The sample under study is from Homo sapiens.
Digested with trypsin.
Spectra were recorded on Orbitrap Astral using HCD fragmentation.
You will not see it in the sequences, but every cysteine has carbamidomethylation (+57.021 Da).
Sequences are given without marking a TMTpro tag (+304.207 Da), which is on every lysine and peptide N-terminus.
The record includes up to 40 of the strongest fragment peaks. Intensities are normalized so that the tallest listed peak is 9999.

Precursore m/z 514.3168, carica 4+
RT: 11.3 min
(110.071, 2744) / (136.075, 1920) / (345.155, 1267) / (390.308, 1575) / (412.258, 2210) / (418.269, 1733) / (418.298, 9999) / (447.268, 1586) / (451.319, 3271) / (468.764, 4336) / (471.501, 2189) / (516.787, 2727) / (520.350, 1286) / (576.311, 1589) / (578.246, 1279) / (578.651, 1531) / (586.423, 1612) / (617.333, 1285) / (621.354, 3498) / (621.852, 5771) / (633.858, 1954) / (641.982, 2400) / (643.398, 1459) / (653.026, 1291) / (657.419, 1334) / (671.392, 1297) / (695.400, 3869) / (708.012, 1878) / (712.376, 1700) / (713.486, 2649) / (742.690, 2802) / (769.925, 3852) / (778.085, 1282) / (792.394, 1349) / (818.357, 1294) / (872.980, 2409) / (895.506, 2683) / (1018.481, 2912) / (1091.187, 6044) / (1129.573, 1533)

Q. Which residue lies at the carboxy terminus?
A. K (lysine).

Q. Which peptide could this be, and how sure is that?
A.
* LPVVVPLHSLDEK (99%)

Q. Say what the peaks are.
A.
110.071 imm(H)
390.308 a1
418.298 b1
447.268 int VPLH
451.319 y1
516.787 y6(2+)
586.423 a3
621.852 y8(2+)
671.392 y9(2+)
695.400 y3
713.486 b4
895.506 y5

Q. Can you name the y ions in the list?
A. y1, y3, y5, y6, y8 and y9.